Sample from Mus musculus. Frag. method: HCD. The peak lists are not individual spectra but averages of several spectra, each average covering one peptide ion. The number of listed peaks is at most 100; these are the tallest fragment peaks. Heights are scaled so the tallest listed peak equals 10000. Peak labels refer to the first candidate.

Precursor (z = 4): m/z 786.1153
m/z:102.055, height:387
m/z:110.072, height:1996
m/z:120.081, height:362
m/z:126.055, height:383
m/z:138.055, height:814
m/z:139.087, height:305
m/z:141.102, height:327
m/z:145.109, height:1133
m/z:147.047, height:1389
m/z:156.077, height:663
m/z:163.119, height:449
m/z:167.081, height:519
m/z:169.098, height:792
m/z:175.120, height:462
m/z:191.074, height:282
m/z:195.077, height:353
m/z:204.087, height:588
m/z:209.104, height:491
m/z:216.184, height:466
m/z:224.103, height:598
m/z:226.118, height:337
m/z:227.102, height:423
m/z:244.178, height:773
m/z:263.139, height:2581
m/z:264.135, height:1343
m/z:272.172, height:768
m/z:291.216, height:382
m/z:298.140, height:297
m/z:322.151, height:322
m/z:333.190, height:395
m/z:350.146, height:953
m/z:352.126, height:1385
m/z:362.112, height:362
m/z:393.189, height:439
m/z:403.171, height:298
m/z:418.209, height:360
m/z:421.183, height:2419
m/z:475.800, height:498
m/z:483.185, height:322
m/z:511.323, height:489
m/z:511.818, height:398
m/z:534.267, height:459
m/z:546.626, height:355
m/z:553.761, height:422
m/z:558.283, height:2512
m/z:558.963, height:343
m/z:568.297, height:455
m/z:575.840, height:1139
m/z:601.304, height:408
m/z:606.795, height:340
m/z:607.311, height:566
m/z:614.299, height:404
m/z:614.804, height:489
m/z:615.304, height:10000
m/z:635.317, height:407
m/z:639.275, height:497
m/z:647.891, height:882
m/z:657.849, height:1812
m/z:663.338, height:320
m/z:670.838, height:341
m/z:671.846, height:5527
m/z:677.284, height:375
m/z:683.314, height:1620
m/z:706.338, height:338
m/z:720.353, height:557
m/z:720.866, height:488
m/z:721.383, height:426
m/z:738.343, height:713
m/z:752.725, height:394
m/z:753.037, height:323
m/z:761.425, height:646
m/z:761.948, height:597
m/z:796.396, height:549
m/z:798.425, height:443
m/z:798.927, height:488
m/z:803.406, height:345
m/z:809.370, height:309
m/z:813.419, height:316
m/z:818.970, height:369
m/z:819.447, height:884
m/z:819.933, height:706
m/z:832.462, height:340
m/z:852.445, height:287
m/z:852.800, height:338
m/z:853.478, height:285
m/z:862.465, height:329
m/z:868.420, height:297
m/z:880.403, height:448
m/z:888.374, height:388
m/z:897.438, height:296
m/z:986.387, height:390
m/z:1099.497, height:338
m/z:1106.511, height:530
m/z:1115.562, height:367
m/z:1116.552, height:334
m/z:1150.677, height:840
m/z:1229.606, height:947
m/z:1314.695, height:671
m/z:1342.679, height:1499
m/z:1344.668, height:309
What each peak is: y2 +PF (263.139); y6 (683.314); y7 +L (796.396); y8 +T (897.438); b1 +[iTRAQ4plex]-V (244.178); b10 (1115.562); b10^2+ (558.283); b11 +N (1229.606); b11^2+ (615.304); b12 +L (1342.679); b12^2+ (671.846); b11-NH3^2+ (606.795); b12-NH3^2+ (663.338); b15-H3PO4^2+ (803.406); a1 (216.184); a12 (1314.695); internal AP-CO (141.102); internal AP (169.098); internal HA (209.104); internal PDH (350.146); internal PPS[Phospho] (362.112); internal PDHA (421.183); Imm-E (102.055); Imm-H (110.072); Imm-F (120.081); intact tag (145.109); b10 isotope (1116.552)
Peptide candidates:
1) [iTRAQ4plex]-VVGGRENGSDNLPPS[Phospho]PGSGDQTLPDHAPF | 80%
2) [iTRAQ4plex]-VVGGRENGSDNLPPSPGS[Phospho]GDQTLPDHAPF | 10%
Protein match: Tumor protein D54 (Tpd52l2, Q9CYZ2)
Location: 192-220
Taxon: Mus musculus